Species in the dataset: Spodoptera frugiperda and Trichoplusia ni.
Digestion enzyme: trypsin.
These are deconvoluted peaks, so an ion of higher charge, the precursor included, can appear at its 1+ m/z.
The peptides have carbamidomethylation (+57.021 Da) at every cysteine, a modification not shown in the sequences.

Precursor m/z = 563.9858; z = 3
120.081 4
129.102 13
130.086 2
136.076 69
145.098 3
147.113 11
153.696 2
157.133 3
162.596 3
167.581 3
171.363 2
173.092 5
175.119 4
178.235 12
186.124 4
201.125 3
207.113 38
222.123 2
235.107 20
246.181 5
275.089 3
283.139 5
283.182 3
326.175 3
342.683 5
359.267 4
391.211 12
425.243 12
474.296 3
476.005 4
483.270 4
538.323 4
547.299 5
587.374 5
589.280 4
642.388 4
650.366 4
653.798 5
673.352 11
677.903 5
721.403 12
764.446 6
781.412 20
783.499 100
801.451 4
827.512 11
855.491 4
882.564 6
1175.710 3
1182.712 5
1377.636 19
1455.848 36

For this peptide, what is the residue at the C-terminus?
Lysine, written K.

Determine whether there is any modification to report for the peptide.
Yes, modified as follows: deamidation on N13.

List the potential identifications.
YATATDGKVPVIN(deam)IVK [0.99]

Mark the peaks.
* 147.113 = y1
* 246.181 = y2
* 359.267 = y3
* 474.296 = y4
* 587.374 = y5
* 783.499 = y7
* 882.564 = y8
* 1182.712 = y11
* 642.388 = y12++
* 677.903 = y13++
* 1455.848 = y14
* 235.107 = b2
* 129.102 = y1-H2O
* 130.086 = y1-NH3
* 207.113 = a2
* 145.098 = internal AT-CO
* 173.092 = internal AT
* 186.124 = internal GK
* 425.243 = internal PVIN(deam)
* 538.323 = internal PVIN(deam)I
* 136.076 = immonium Y

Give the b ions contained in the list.
b2.

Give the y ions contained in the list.
y1, y2, y3, y4, y5, y7, y8, y11, y12, y13 and y14.

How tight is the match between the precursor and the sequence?
The theoretical value, m/z 563.9856, yields a relative error of +0.4 ppm.